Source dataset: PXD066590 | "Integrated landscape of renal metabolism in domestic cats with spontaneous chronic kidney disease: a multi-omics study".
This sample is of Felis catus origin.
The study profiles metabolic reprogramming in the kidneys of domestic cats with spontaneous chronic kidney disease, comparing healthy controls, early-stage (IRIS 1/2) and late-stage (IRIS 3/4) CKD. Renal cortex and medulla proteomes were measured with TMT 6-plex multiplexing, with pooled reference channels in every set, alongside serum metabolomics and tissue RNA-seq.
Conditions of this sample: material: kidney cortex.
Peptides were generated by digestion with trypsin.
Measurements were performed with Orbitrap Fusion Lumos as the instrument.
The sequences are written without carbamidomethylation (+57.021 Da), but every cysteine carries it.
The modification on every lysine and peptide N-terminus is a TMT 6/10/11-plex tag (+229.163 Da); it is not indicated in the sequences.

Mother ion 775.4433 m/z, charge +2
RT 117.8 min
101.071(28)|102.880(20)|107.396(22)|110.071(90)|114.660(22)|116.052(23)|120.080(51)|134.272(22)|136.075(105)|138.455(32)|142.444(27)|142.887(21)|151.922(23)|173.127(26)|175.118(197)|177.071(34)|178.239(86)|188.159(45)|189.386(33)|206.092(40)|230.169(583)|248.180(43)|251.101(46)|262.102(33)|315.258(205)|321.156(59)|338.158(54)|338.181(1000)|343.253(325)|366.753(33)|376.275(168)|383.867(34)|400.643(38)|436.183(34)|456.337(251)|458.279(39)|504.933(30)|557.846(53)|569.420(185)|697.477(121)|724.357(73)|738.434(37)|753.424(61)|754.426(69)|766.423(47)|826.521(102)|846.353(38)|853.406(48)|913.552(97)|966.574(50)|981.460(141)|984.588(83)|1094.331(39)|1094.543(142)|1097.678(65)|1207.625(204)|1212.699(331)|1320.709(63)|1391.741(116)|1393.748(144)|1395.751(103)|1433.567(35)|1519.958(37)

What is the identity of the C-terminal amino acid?
Arginine (R).

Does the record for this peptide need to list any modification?
No, nothing to report.

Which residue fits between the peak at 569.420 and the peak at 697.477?
Delta = 128.057; match: glutamine (Q) (residue mass 128.059).

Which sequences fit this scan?
IIIQESALDYR (confidence 99%)

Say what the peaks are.
101.071 [imm. Q], 136.075 [imm. Y], 175.118 [y1], 230.169 [intact tag], 315.258 [a1], 321.156 [y2-NH3], 338.181 [y2], 343.253 [b1], 436.183 [y3-NH3], 456.337 [b2], 569.420 [b3], 697.477 [b4], 724.357 [y6], 826.521 [b5], 853.406 [y7], 913.552 [b6], 966.574 [b7-H2O], 981.460 [y8], 984.588 [b7], 1094.543 [y9], 1097.678 [b8], 1207.625 [y10], 1212.699 [b9]

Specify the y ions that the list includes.
y1, y2, y6, y7, y8, y9 and y10.

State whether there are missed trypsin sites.
None.